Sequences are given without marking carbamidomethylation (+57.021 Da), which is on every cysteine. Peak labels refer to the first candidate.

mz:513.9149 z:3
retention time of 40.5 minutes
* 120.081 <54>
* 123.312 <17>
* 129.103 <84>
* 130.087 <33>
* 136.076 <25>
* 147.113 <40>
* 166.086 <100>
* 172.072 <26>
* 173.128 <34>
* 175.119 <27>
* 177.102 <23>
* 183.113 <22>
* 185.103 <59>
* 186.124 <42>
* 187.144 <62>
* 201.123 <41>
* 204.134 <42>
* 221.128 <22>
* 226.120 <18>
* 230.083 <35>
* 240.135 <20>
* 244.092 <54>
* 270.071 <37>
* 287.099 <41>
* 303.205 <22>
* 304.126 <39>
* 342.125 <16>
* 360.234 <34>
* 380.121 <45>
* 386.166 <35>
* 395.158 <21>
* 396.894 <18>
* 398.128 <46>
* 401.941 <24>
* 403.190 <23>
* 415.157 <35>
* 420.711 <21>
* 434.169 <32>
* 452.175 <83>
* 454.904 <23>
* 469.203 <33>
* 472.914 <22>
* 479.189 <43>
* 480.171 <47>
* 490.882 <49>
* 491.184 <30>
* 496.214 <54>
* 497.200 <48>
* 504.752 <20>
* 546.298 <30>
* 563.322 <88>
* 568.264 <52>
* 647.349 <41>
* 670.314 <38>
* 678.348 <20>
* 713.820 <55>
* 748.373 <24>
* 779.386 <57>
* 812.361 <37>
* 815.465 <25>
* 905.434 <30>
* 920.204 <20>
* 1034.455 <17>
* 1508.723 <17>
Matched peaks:
y1-H2O 129.103
y13²⁺ 713.820
ADG internal 244.092
immonium F 120.081
y10²⁺ 568.264
b2 201.123
y6 647.349
y1 147.113
y12²⁺ 670.314
a2 173.128
y3 360.234
y1-NH3 130.087
y8 905.434
y5 546.298
b2-H2O 183.113
b3-H2O 240.135
What it could be:
1. LSGFTEEETADGRK | secure, 99%
Formula: C64H102N18O26
Monoisotopic mass: 1538.7213 Da
Bond coverage: 8 of 13
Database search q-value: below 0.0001
Protein: ATP-binding teichoic acid transporter component (BATR1942_19690, A0ABN3ZIT1)
Protein positions: 441-454
Neutral mass: 1538.723 Da

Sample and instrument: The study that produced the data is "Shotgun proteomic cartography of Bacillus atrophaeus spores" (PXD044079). Sample source (organism): Bacillus atrophaeus ATCC 9372. Conditions of this sample: strain: ATCC 9372; material: spores; extract: SDS-PAGE single band, trypsin digest. Proteins were proteolysed with trypsin. Which instrument? Q Exactive HF.